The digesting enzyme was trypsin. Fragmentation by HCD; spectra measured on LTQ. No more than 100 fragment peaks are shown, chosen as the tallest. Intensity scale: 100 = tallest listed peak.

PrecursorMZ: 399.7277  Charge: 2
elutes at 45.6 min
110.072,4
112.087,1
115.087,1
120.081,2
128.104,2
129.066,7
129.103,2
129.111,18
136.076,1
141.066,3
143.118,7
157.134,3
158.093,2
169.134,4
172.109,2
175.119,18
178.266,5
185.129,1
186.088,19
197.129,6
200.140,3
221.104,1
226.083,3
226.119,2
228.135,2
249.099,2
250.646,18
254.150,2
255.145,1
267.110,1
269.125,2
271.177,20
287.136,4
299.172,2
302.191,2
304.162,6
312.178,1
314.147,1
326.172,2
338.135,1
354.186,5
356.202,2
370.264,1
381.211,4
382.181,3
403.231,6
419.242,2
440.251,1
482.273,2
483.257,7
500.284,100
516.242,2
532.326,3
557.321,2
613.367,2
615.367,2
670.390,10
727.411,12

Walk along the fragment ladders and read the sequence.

The precursor ion (m/z 399.7277, charge 2+) has a neutral mass of 797.441 Da.

The y ladder begins at 19.018 (water plus a proton) and is read from the C-terminus:
y1 175.119: +156.101 = R
y2 304.162: +129.043 = E
y3 403.231: +99.069 = V
y4 500.284: +97.053 = P
y5 613.367: +113.083 = L/I
y6 670.390: +57.023 = G
y7 727.411: +57.021 = G
From the last y ion to the intact peptide (MH+): 71.04 = A

Here is the b series, read from the N-terminus and starting from a proton (1.007):
b ion 129.066: +128.059 = a gap consistent with Q, or A + G
b ion 186.088: +57.022 = G
b ion 299.172: +113.084 = L/I

The assignment is AGGLPVER, and calculation gives its mass as 797.440 Da. The mass differences alone cannot distinguish L from I.

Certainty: secure
Labelled peaks: 112.087 imm. R-NH3, 129.066 b2, 158.093 a3, 169.134 int PV-CO, 175.119 y1, 186.088 b3, 197.129 int PV, 228.135 int GGL, 250.646 y4(2+), 271.177 a4, 287.136 y2-NH3, 299.172 b4, 304.162 y2, 326.172 int PVE, 403.231 y3, 482.273 y4-H2O, 483.257 y4-NH3, 500.284 y4, 613.367 y5, 670.390 y6, 727.411 y7